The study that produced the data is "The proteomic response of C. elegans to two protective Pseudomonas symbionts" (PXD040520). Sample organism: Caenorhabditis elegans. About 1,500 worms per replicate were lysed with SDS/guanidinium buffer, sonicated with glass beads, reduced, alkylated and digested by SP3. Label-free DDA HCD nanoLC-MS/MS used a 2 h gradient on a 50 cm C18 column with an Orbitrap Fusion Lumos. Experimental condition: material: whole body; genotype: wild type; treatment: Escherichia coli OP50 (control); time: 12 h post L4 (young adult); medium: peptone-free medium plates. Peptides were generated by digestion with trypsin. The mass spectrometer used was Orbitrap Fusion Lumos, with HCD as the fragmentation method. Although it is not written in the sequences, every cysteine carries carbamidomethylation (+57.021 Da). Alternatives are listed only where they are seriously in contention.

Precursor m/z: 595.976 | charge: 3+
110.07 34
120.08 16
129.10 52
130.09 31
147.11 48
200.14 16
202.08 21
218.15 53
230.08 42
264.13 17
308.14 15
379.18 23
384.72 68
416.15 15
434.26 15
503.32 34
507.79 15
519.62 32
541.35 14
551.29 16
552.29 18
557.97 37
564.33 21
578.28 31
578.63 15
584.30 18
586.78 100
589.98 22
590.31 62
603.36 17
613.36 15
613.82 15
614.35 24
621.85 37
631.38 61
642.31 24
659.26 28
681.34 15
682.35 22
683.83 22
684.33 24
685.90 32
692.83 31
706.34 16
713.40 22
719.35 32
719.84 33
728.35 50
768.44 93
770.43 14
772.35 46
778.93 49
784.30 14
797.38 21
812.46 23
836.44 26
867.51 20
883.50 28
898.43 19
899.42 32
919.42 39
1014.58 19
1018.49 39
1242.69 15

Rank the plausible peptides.
NDGEKDIFVHQTAIAK [almost certain, 99%]

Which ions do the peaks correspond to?
147.11  y1
218.15  y2
503.32  y5
631.38  y6
768.44  y7
384.72  y7²⁺
867.51  y8
434.26  y8²⁺
1014.58  y9
507.79  y9²⁺
564.33  y10²⁺
1242.69  y11
621.85  y11²⁺
685.90  y12²⁺
778.93  y14²⁺
519.62  y14³⁺
836.44  y15²⁺
557.97  y15³⁺
230.08  b2
416.15  b4
659.26  b6
772.35  b7
919.42  b8
1018.49  b9
578.28  b10²⁺
642.31  b11²⁺
692.83  b12²⁺
728.35  b13²⁺
129.10  y1-H2O
130.09  y1-NH3
200.14  y2-H2O
614.35  y6-NH3
683.83  b12-H2O²⁺
719.35  b13-H2O²⁺
719.84  b13-NH3²⁺
202.08  a2
589.98  precursor-H2O³⁺
590.31  precursor-NH3³⁺
110.07  imm. H
120.08  imm. F
684.33  b12-H2O²⁺+i